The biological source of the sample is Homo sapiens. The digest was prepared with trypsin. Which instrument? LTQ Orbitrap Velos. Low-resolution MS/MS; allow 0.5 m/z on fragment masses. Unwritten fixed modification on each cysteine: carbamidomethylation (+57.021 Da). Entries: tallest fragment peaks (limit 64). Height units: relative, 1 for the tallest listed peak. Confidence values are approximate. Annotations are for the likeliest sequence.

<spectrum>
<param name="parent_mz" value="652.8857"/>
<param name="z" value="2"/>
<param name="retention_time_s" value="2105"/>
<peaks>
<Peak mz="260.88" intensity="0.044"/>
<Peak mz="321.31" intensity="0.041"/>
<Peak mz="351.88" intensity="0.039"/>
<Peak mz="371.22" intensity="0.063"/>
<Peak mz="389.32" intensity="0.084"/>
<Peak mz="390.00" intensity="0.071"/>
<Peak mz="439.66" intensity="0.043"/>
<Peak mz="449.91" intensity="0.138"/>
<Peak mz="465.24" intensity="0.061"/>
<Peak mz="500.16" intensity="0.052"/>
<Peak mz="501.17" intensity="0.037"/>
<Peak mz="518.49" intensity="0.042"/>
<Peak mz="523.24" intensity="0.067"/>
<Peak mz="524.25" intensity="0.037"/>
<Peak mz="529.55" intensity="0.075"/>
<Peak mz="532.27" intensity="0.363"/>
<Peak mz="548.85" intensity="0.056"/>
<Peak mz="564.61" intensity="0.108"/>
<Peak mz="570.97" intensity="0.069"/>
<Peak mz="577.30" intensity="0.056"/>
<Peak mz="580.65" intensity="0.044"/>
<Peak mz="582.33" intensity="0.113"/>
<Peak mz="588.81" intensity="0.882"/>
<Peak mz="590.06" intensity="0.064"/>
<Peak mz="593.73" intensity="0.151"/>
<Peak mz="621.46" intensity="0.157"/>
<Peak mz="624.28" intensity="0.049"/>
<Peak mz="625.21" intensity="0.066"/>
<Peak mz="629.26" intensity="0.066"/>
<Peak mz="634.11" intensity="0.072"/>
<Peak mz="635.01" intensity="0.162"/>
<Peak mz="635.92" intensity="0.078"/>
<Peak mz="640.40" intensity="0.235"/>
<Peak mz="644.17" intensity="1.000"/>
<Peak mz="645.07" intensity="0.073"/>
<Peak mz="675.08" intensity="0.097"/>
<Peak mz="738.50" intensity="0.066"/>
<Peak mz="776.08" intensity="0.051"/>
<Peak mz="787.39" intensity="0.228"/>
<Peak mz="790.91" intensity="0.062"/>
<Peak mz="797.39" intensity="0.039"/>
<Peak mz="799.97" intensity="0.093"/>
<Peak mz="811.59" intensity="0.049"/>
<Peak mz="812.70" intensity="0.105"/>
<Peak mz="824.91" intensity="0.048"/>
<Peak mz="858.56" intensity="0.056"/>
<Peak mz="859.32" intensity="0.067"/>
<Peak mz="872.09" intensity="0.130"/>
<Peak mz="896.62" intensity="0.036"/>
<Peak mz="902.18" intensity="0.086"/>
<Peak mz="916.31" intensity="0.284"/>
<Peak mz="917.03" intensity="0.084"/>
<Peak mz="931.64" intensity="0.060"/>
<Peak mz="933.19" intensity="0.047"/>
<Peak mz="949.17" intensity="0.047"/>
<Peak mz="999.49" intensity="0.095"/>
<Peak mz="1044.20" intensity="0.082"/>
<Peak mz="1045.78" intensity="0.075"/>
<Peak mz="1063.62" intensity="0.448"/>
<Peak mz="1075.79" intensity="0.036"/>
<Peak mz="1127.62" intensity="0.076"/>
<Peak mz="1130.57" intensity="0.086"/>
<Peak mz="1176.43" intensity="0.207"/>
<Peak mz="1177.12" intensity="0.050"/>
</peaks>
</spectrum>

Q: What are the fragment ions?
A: 787.39 y6, 916.31 y7 +E, 1063.62 y8 +F, 532.27 y8++, 1176.43 y9 +L, 588.81 y9++, 389.32 b3 +KLF, 1130.57 b9, 640.40 y5-H2O, 449.91 y7-H2O++, 371.22 b3-H2O, 500.16 b4-H2O, 629.26 b5-H2O, 999.49 b8-H2O, 644.17 precursor-H2O++

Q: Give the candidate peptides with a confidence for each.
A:
1) KLFEEEKLLR (confidence 99%)

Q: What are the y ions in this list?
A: y6, y7, y8 and y9.

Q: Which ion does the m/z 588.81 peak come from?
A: The ion y9++ accounts for m/z 588.81: the last 9 residues (LFEEEKLLR), charge 2+.

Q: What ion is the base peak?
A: m/z 644.17 = precursor-H2O++; the whole peptide after loss of water.